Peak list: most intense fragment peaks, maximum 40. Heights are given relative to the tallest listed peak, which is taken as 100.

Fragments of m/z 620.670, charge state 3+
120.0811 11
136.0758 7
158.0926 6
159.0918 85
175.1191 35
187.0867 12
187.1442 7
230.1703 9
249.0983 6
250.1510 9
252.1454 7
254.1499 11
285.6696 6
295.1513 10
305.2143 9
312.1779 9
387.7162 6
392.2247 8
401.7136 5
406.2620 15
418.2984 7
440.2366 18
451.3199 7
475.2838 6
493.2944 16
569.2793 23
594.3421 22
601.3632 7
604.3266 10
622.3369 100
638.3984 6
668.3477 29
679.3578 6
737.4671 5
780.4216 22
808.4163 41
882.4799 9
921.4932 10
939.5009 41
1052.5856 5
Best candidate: (tmtpro)-TSEWIGTLVEQHR 0.99
Monoisotopic mass: 1858.9862 Da; Backbone bonds with an ion: 11 of 12; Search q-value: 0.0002; Observed mass: 1858.988 Da; Residues whose order the peaks leave open: T7-L8
Identified fragments: b3 = 622.3369; immonium W = 159.0918; y8 = 939.5009; b4 = 808.4163; y1 = 175.1191; y5 = 668.3477; y4 = 569.2793; a4 = 780.4216; a3 = 594.3421; y3 = 440.2366; b2 = 493.2944; b1 = 406.2620; y2-NH3 = 295.1513; b3-H2O = 604.3266; b5 = 921.4932; y7 = 882.4799; y2 = 312.1779; cleaved tag = 305.2143; b2-H2O = 475.2838; y1-NH3 = 158.0926; y9 = 1052.5856

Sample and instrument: Species sampled: Rattus norvegicus. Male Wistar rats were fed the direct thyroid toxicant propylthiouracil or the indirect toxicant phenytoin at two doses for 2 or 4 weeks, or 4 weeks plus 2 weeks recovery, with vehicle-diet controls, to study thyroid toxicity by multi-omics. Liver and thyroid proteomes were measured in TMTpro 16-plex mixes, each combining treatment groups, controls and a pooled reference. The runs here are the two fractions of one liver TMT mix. Conditions of this sample: strain: Wistar (RjHan:WI), male; material: liver; fraction: 1. Proteolysis was carried out with trypsin. Instrument and fragmentation method: Q Exactive HF, HCD.